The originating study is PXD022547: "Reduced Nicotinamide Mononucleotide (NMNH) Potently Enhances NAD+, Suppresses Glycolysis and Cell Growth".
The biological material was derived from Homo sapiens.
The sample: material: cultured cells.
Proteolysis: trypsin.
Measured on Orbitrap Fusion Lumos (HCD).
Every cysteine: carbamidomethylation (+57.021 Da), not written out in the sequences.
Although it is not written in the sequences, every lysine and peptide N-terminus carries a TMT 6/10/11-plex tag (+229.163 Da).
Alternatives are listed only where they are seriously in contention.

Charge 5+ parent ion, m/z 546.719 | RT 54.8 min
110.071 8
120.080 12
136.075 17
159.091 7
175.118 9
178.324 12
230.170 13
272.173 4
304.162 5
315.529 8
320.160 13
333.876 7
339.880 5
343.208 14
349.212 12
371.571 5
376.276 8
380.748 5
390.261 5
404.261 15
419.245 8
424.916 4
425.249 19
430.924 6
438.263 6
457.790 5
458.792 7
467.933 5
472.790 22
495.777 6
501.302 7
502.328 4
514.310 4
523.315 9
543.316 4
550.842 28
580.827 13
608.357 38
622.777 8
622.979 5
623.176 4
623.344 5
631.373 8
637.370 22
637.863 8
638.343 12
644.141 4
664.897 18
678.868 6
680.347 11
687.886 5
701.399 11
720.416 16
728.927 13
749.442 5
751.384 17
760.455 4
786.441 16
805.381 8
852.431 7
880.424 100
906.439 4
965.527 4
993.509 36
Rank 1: GYKHTLN[Deamidated]QIDSVKVWPR
Posterior probability: 0.99
Lower-ranked matches: nothing close
PTMs: deamidation on N7 | Chemical formula: C117[13C]12H204N29[15N]3O32 | Calculated mass: 2728.5633 Da | Taxon: Bos taurus | Measured neutral mass: 2728.559 Da
Annotation:
110.071 8 H immonium
120.080 12 ?
136.075 17 Y immonium
159.091 7 W immonium
175.118 9 y1
178.324 12 ?
230.170 13 tag ion
272.173 4 y2
304.162 5 ?
315.529 8 b4^3
320.160 13 ?
333.876 7 ?
339.880 5 ?
343.208 14 ?
349.212 12 b5^3
371.571 5 ?
376.276 8 ?
380.748 5 ?
390.261 5 ?
404.261 15 b3^2
419.245 8 ?
424.916 4 ?
425.249 19 b7^3
430.924 6 ?
438.263 6 ?
457.790 5 y5^2
458.792 7 ?
467.933 5 b8^3
472.790 22 b4^2
495.777 6 ?
501.302 7 ?
502.328 4 ?
514.310 4 b5-H2O^2
523.315 9 b5^2
543.316 4 parent-NH3^5
550.842 28 y7^2
580.827 13 ?
608.357 38 y8^2
622.777 8 ?
622.979 5 ?
623.176 4 ?
623.344 5 ?
631.373 8 ?
637.370 22 b7^2
637.863 8 ?
638.343 12 ?
644.141 4 ?
664.897 18 y9^2
678.868 6 ?
680.347 11 ?
687.886 5 ?
701.399 11 b8^2
720.416 16 y10-NH3^2
728.927 13 y10^2
749.442 5 ?
751.384 17 ?
760.455 4 ?
786.441 16 y11^2
805.381 8 ?
852.431 7 ?
880.424 100 ?
906.439 4 ?
965.527 4 ?
993.509 36 ?